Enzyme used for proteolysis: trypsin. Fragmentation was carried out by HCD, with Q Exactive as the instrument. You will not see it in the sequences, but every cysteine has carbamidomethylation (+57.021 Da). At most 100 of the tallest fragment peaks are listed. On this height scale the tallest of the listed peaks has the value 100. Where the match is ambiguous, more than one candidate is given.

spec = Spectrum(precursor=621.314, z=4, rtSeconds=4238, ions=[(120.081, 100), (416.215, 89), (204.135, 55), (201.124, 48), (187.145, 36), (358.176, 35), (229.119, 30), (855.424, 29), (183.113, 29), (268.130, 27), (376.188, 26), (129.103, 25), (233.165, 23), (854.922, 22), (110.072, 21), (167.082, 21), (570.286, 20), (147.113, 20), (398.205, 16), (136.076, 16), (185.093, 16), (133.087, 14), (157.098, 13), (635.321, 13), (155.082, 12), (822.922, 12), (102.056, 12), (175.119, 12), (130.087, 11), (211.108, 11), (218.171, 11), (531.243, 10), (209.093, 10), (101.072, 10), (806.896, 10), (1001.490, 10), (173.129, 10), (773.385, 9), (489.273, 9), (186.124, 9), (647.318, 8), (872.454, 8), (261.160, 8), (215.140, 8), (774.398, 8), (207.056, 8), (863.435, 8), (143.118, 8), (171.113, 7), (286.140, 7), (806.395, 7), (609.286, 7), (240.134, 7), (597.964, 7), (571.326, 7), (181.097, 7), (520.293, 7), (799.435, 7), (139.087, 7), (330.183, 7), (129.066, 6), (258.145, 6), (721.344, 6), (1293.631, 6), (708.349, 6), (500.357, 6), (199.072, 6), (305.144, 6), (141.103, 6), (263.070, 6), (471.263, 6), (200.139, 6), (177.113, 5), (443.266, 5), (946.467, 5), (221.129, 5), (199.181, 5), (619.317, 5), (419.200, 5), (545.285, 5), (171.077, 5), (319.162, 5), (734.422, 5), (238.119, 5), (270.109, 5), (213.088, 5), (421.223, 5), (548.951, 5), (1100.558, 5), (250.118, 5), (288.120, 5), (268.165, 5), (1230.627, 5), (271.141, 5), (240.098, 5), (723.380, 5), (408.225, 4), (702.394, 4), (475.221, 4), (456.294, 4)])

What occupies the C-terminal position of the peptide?
Lysine (K).

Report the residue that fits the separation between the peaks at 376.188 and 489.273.
Difference 113.085, in line with leucine or isoleucine (L/I) (residue mass 113.084).

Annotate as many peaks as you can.
- 147.113: y1 +K
- 204.135: y2 +G
- 319.162: y3 +D
- 416.215: y4 +P
- 531.243: y5 +D
- 773.385: y6 +K[GG]
- 872.454: y7 +V
- 1001.490: y8 +E
- 1100.558: y9 +V
- 619.317: y10 2+ +H
- 721.344: y12 2+ +GM[Oxidation]
- 806.395: y14 2+ +GL
- 854.922: y15 2+ +P
- 570.286: y15 3+
- 229.119: b2 +EV
- 376.188: b3 +F
- 489.273: b4 +L
- 774.398: b7 +PST
- 129.103: y1-H2O
- 130.087: y1-NH3
- 186.124: y2-H2O
- 398.205: y4-H2O
- 822.922: y15-CH4SO 2+
- 211.108: b2-H2O
- 358.176: b3-H2O
- 471.263: b4-H2O
- 102.056: a1
- 201.124: a2
- 143.118: internal GL-CO
- 155.082: internal PG
- 157.098: internal PS-CO
- 167.082: internal PS-H2O
- 171.113: internal GL
- 185.093: internal PS
- 213.088: internal DP
- 233.165: internal FL-CO
- 261.160: internal FL
- 268.130: internal PST-H2O
- 268.165: internal PGL
- 270.109: internal PDG
- 286.140: internal PST
- 609.286: internal PGLGM[Oxidation]H
- 110.072: H immonium
- 120.081: F immonium
- 806.896: y14 2+ M+1
- 855.424: y15 2+ M+1

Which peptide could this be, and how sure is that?
EVFLPSTPGLGM[Oxidation]HVEVK[GG]DPDGK
P(correct): 99%